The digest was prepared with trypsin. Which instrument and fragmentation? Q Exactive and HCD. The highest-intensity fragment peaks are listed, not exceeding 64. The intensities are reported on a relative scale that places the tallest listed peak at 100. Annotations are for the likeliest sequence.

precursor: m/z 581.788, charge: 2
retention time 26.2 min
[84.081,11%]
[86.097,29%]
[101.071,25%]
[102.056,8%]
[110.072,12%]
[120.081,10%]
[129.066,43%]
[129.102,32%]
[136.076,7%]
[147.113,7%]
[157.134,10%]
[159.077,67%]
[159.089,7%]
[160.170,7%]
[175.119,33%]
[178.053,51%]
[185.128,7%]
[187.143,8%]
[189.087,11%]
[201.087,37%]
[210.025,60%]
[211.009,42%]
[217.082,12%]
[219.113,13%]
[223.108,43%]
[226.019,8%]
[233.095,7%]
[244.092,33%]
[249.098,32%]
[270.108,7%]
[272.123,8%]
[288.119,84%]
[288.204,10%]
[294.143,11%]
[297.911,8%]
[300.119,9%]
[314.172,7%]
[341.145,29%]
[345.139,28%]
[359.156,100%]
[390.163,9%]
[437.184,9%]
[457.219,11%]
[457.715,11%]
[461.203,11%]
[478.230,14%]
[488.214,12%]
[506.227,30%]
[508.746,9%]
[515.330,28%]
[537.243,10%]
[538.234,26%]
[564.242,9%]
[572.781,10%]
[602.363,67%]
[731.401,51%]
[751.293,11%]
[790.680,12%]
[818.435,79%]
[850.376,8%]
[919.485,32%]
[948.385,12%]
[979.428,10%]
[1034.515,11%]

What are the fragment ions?
175.119 (y1 +R) | 288.204 (y2 +I) | 515.330 (y5 +GAV) | 602.363 (y6 +S) | 731.401 (y7 +E) | 818.435 (y8 +S) | 919.485 (y9 +T) | 1034.515 (y10 +D) | 129.066 (b2 +GA) | 244.092 (b3 +D) | 345.139 (b4 +T) | 508.746 (y10-H2O^2) | 101.071 (a2) | 572.781 (precursor-H2O^2) | 270.108 (int ADT-H2O) | 288.119 (int ADT) | 86.097 (imm(L/I)) | 102.056 (imm(E))

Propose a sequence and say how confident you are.
GADTSESGAVIR (confidence 99%)